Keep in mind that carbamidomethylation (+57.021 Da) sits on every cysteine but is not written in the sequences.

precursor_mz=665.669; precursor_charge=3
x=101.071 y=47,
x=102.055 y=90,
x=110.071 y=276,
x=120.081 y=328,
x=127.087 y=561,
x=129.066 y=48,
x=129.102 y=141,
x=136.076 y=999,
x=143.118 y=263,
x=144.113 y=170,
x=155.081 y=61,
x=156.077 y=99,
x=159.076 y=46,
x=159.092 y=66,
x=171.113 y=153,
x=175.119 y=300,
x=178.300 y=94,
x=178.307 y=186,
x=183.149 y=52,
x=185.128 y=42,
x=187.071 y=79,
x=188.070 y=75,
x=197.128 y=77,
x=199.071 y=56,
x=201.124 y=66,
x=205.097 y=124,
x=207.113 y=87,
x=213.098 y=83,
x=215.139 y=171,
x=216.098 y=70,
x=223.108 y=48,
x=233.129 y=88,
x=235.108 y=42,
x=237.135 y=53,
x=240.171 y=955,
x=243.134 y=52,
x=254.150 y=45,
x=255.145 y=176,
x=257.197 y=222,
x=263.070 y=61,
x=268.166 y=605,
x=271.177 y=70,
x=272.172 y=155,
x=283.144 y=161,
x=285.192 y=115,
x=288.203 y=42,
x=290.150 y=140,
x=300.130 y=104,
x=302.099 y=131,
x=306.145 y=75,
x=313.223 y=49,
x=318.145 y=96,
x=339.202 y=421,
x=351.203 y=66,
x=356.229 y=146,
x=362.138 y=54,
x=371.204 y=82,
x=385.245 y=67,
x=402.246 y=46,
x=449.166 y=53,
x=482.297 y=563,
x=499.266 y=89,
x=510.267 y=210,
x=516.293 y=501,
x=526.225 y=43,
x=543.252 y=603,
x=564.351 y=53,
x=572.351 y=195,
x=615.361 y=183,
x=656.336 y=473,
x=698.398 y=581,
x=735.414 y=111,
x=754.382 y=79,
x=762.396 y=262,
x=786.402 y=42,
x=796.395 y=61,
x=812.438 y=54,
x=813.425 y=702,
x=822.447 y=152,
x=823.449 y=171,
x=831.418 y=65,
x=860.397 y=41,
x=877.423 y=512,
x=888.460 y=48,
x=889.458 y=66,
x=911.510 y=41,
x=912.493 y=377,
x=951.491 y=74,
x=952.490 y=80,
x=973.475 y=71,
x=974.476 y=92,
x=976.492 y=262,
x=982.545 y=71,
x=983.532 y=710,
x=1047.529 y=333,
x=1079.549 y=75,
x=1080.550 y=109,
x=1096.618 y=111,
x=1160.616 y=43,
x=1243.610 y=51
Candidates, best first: {"RVDGDLPYGAESYGNILR": "99%"}
Elemental formula: C87H135N25O29 | Calculated monoisotopic mass: 1993.9858 Da | Share of listed intensity explained: 22% | Cleavages seen: 11 of 17 | From protein: Basement membrane-specific heparan sulfate proteoglycan core protein (O3P69_003490, A0AAW0UMJ9) | Protein's organism: Scylla paramamosain | Observed mass: 1993.985 Da | Residues whose order the peaks leave open: R1-D3, G4-D5, P7-Y8, G14-I16
Marked peaks: 102.055 -> immonium E, 120.081 -> b2-NH3++, 136.076 -> immonium Y, 175.119 -> y1+, 271.177 -> y2-NH3+, 288.203 -> y2+, 318.145 -> internal PYG, 371.204 -> b3+, 526.225 -> b5-NH3+, 543.252 -> b5+, 572.351 -> y5+, 656.336 -> b6+, 735.414 -> y6+, 822.447 -> y7+, 951.491 -> y8+, 952.490 -> y8+ iso1, 973.475 -> b9+, 1079.549 -> y10+

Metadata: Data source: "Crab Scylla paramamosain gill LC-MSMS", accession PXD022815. The sample comes from Scylla paramamosain. Protease: trypsin. Acquired on Orbitrap Fusion Lumos with HCD.